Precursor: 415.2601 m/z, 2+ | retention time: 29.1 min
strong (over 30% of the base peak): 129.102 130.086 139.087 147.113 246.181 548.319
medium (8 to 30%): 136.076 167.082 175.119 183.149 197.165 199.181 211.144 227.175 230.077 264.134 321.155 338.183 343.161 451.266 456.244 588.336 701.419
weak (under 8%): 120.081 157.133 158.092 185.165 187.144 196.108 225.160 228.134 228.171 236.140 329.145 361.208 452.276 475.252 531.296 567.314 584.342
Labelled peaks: y1-H2O at 129.102, y1-NH3 at 130.086, y1 at 147.113, b2-NH3 at 225.160, y2-H2O at 228.171, y2 at 246.181, internal NDV at 329.145, internal LND at 343.161, y3 at 361.208, internal LLND at 456.244, y4 at 475.252, b5-NH3 at 567.314, b5 at 584.342, y5 at 588.336, y6 at 701.419
Plausible peptides:
- KLLNDVK (99%)
Calculated monoisotopic mass: 828.5069 Da | Mass error: -1.5 ppm | Share of listed intensity explained: 46%

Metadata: The specimen is from Treponema denticola ATCC 35405. Recorded for this sample: strain: ATCC 35405. Cleavage enzyme: trypsin. MS instrument: Q Exactive.